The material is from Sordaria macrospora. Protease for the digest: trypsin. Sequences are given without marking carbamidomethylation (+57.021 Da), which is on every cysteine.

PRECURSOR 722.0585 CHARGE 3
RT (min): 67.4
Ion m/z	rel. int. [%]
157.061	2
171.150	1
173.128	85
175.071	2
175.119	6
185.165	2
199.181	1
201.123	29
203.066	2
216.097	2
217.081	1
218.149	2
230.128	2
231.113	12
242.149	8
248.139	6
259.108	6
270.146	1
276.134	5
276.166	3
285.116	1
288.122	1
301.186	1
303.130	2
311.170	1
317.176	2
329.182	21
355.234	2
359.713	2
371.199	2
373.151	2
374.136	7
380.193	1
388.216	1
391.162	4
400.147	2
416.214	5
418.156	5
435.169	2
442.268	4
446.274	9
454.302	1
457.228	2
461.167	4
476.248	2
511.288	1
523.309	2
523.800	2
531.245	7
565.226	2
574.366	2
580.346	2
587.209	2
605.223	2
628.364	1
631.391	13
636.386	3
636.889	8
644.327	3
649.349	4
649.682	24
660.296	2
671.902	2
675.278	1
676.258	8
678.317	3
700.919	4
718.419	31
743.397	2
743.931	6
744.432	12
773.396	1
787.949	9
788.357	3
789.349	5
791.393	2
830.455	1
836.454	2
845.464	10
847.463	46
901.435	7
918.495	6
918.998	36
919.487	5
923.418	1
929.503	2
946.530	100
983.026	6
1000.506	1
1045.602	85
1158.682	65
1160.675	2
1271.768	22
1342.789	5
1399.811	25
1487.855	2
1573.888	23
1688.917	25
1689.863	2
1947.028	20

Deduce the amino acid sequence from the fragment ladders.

The precursor ion (m/z 722.0585, charge 3+) has a neutral mass of 2163.154 Da.

y series (read from the C-terminus; start 19.018, water plus a proton):
y1 175.119: +156.101 = R
y2 276.166: +101.047 = T
y4 446.274: +170.108 = a gap that may be A + V, or G + L/I (this step gives no order)
y5 574.366: +128.092 = K
y6 631.391: +57.025 = G
y7 718.419: +87.028 = S
y8 847.463: +129.044 = E
y9 946.530: +99.067 = V
y10 1045.602: +99.072 = V
y11 1158.682: +113.080 = L/I
y12 1271.768: +113.086 = L/I
y 1573.888: +302.120 = an unread stretch
y 1688.917: +115.029 = D
The gap from the last y ion to the whole peptide (MH+) is 475.24, which corresponds to an unread stretch

b ions read from the N-terminal end; the starting point is a proton (1.007):
b2 201.123: +200.116 = a gap that may be L/I + S, or T + V (this step gives no order)
b3 329.182: +128.059 = Q
b4 476.248: +147.066 = F

Partial sequence: [gap 200.116]QFD[gap 302.120]LLVVESGK[gap 170.108]TR. Mass does not tell L from I, so L stands for either.

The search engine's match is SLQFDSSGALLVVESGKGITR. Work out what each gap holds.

- SL: calculated 200.116, observed 200.116
- SSGA: calculated 302.123, observed 302.120
- GI: calculated 170.106, observed 170.108
Total: 2163.154 Da calculated, 2163.154 Da from the precursor.

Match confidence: 99%
Peaks accounted for: 157.061 = internal SS-18, 173.128 = a2, 175.071 = internal SS, 175.119 = y1, 201.123 = b2, 203.066 = internal DS, 216.097 = internal SGA, 217.081 = internal ES, 242.149 = internal LQ, 248.139 = internal QF-28, 276.134 = internal QF, 276.166 = y2, 301.186 = a3, 303.130 = internal SSGA, 311.170 = b3-18, 329.182 = b3, 355.234 = internal GALL, 359.713 = y7^2, 391.162 = internal QFD, 446.274 = y4, 476.248 = b4, 574.366 = y5, 631.391 = y6, 636.386 = y12^2, 660.296 = b6-18, 671.902 = y13^2, 718.419 = y7, 743.931 = y15^2, 836.454 = y17-17^2, 847.463 = y8, 918.495 = y18^2, 929.503 = y9-17, 946.530 = y9, 1045.602 = y10, 1158.682 = y11, 1271.768 = y12, 1573.888 = y16, 1688.917 = y17, 1947.028 = y19-17